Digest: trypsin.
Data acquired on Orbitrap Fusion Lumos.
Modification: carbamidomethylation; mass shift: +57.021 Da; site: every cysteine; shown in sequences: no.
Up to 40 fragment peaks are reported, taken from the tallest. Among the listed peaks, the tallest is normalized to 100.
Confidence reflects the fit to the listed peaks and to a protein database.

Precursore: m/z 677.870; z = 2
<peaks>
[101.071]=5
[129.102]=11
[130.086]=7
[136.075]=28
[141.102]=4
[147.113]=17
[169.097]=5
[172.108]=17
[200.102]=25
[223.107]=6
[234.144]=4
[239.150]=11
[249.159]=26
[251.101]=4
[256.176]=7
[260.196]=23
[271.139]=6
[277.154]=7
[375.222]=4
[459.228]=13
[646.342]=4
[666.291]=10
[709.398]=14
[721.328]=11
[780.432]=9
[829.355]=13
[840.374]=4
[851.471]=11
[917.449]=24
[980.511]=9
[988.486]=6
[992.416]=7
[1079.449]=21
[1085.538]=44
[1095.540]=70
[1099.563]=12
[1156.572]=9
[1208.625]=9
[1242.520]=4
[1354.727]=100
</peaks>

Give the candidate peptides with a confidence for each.
VRPLQDAAEDLK, 99%

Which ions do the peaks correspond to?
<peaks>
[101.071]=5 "Q immonium"
[129.102]=11 "y1-H2O+"
[130.086]=7 "y1-NH3+"
[136.075]=28 "?"
[141.102]=4 "?"
[147.113]=17 "y1+"
[169.097]=5 "?"
[172.108]=17 "?"
[200.102]=25 "?"
[223.107]=6 "?"
[234.144]=4 "?"
[239.150]=11 "b2-NH3+"
[249.159]=26 "?"
[251.101]=4 "?"
[256.176]=7 "b2+"
[260.196]=23 "y2+"
[271.139]=6 "?"
[277.154]=7 "?"
[375.222]=4 "y3+"
[459.228]=13 "?"
[646.342]=4 "y6+"
[666.291]=10 "?"
[709.398]=14 "b6+"
[721.328]=11 "?"
[780.432]=9 "b7+"
[829.355]=13 "?"
[840.374]=4 "?"
[851.471]=11 "b8+"
[917.449]=24 "?"
[980.511]=9 "b9+"
[988.486]=6 "?"
[992.416]=7 "?"
[1079.449]=21 "?"
[1085.538]=44 "?"
[1095.540]=70 "b10+"
[1099.563]=12 "y10+"
[1156.572]=9 "?"
[1208.625]=9 "b11+"
[1242.520]=4 "?"
[1354.727]=100 "parent+"
</peaks>

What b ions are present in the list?
b2, b6, b7, b8, b9, b10 and b11.